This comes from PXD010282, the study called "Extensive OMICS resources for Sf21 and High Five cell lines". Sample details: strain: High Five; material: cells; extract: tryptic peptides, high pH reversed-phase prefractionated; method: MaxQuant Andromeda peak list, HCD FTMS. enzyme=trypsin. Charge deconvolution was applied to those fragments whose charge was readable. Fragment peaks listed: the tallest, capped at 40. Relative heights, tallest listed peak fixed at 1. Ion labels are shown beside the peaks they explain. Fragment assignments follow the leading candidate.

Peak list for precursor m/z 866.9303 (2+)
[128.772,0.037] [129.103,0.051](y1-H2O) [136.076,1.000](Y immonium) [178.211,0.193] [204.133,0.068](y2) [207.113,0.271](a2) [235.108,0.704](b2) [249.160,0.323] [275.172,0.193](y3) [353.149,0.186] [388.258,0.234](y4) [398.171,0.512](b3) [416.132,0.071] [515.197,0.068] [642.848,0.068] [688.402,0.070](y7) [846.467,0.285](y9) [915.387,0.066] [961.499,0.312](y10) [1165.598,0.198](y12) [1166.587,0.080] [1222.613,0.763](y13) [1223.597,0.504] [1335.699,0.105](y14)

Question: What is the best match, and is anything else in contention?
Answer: YAYIGGFDGTSNVLAGK
Probability: 99%
Close rivals: -

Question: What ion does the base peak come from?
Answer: For m/z 136.076, the assignment is Y immonium: the immonium ion of tyrosine.

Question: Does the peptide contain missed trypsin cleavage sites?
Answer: The peptide contains none.

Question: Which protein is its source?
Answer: Nicotinate phosphoribosyltransferase (LOC118272117, A0A9R0DX76, Spodoptera frugiperda), residues 191 to 207 (shared; other genes: 1).